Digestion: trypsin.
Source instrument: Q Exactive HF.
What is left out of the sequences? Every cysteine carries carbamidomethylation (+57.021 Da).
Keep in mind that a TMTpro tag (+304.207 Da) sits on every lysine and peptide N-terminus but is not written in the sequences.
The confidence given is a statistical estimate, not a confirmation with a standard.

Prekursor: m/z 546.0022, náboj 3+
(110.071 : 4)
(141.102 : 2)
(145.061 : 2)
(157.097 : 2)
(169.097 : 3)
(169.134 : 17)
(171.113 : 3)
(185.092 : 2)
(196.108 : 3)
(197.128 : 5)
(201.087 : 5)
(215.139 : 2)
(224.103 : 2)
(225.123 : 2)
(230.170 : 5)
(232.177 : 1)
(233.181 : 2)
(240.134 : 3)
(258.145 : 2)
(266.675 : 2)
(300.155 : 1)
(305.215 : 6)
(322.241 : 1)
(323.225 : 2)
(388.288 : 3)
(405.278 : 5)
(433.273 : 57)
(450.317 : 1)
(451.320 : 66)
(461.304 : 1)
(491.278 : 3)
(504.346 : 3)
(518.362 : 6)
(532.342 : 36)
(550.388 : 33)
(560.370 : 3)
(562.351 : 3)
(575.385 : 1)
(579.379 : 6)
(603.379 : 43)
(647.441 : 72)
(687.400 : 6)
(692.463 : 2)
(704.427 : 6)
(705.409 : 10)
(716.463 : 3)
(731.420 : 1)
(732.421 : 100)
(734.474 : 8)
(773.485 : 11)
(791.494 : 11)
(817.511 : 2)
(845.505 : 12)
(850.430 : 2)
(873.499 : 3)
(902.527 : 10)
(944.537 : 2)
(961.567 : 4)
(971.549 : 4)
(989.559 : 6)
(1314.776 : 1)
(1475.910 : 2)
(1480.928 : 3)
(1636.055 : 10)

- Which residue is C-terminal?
  That is lysine (K).

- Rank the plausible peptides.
  QVAELGSPVK, probability 0.99

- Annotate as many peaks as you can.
  - 451.320: y1
- 550.388: y2
- 647.441: y3
- 734.474: y4
- 791.494: y5
- 433.273: b1
- 532.342: b2
- 603.379: b3
- 732.421: b4
- 845.505: b5
- 902.527: b6
- 989.559: b7
- 716.463: y4-18
- 773.485: y5-18
- 971.549: b7-18
- 405.278: a1
- 504.346: a2
- 575.385: a3
- 704.427: a4
- 817.511: a5
- 961.567: a7
- 145.061: internal-GS
- 157.097: internal-SP-28
- 169.134: internal-PV-28
- 171.113: internal-VA
- 185.092: internal-SP
- 197.128: internal-PV
- 201.087: internal-AE
- 240.134: internal-LGS-18
- 258.145: internal-LGS
- 300.155: internal-VAE
- 305.215: tag ion